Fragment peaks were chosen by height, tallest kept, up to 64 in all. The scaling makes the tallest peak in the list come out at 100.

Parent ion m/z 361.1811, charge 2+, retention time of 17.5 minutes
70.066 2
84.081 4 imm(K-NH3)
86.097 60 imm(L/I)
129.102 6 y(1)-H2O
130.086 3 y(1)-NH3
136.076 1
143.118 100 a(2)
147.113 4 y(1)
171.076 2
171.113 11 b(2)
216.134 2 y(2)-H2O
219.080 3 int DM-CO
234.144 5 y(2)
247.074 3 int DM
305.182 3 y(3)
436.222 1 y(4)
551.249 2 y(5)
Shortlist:
1. GLDMASK - 0.99
Calculated monoisotopic mass: 720.3476 Da | Mass error: +0.0 ppm | Backbone bonds with an ion: 5 of 6 | From protein: Flagellin (BG04_3376, A0A0B6A9C8) | Organism: Priestia megaterium | Precursor neutral mass: 720.348 Da | Order not fixed by the main ion series: G1-L2

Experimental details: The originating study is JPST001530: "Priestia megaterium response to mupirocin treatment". The origin of the sample is Priestia megaterium NBRC 15308 = ATCC 14581. Conditions of this sample: strain: NBRC 15308 (ATCC 14581). Enzyme: trypsin. Mass spectrometer used: Q Exactive.